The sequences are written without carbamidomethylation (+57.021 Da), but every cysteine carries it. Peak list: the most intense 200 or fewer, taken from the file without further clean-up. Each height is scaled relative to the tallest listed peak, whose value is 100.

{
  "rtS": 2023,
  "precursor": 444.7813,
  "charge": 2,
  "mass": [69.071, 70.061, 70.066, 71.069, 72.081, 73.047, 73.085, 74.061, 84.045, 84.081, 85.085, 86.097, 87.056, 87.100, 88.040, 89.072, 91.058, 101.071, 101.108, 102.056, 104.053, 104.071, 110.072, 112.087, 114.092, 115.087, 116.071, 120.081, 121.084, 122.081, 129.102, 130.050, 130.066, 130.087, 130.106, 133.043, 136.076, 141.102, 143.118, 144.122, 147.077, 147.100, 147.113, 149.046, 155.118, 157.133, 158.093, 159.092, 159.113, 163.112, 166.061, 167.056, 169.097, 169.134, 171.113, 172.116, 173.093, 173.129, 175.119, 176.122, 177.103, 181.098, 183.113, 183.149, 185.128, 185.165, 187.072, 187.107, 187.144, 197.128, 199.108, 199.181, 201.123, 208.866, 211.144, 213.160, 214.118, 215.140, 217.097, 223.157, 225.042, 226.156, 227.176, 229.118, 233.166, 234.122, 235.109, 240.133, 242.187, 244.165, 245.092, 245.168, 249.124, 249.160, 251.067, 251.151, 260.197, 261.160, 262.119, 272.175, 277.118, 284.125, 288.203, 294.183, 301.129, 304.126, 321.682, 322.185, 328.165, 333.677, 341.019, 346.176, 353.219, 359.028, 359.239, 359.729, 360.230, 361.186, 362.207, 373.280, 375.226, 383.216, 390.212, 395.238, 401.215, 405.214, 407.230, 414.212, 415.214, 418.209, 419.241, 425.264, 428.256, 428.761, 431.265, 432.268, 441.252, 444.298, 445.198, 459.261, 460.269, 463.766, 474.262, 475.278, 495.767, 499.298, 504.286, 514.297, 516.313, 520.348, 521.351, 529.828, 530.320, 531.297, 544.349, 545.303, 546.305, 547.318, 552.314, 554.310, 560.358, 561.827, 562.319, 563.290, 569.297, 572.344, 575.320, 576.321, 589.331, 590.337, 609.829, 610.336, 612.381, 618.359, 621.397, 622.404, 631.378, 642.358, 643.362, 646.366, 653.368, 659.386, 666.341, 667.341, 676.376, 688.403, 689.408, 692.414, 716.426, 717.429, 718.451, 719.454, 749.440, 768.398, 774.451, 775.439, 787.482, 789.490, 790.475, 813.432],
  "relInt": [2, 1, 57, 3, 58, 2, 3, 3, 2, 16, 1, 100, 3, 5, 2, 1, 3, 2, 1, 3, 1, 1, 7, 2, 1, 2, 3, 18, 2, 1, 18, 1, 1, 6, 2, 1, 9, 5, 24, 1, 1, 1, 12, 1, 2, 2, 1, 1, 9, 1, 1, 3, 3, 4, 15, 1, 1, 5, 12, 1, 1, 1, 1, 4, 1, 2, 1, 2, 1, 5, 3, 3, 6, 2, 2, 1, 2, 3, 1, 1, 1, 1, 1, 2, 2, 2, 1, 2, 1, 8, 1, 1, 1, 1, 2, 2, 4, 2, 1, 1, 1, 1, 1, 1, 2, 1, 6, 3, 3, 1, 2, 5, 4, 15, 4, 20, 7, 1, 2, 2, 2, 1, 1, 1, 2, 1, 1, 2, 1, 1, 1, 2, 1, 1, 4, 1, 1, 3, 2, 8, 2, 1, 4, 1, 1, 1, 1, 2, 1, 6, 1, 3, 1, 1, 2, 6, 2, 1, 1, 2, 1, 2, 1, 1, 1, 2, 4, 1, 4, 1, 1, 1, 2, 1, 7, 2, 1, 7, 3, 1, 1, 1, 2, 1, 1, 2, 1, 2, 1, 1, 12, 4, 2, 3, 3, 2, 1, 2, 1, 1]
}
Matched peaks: 147.11 y1 | 260.20 y2 | 373.28 y3 | 520.35 y4 | 621.40 y5 | 718.45 y6 | 359.73 y6++ | 789.49 y7 | 171.11 b2 | 129.10 y1-H2O | 130.09 y1-NH3 | 242.19 y2-H2O | 143.12 a2 | 141.10 internal-AP-CO | 169.10 internal-AP | 181.10 internal-PT-H2O | 199.11 internal-PT | 199.18 internal-LL-CO | 227.18 internal-LL | 233.17 internal-FL-CO | 249.12 internal-TF | 261.16 internal-FL | 328.17 internal-PTF-H2O | 346.18 internal-PTF | 362.21 internal-TFL | 459.26 internal-PTFL | 572.34 internal-PTFLL | 70.07 imm(P) | 72.08 imm(V) | 74.06 imm(T) | 84.08 imm(K-NH3) | 86.10 imm(L/I) | 101.11 imm(K) | 120.08 imm(F) | 71.07 imm(P) isotope | 73.09 imm(V) isotope | 85.09 imm(K-NH3) isotope | 87.10 imm(L/I) isotope | 121.08 imm(F) isotope | 144.12 a2 isotope | 172.12 b2 isotope | 360.23 y6++ isotope | 521.35 y4 isotope | 622.40 y5 isotope | 719.45 y6 isotope
Candidates, best first:
- VAPTFLLK	very high
Mods: none
Chemical formula: C44H73N9O10
Mass error: +0.0 ppm
Intensity explained: 58%
Cleavages seen: 7 of 7
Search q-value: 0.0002

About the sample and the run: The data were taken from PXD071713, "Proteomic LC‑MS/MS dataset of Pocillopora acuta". The sample was prepared from Pocillopora acuta. Sample details: material: whole larvae (pool of 10); time: stage 4 settler. The enzyme used for digestion was trypsin. Spectra from Q Exactive HF, fragmentation method HCD.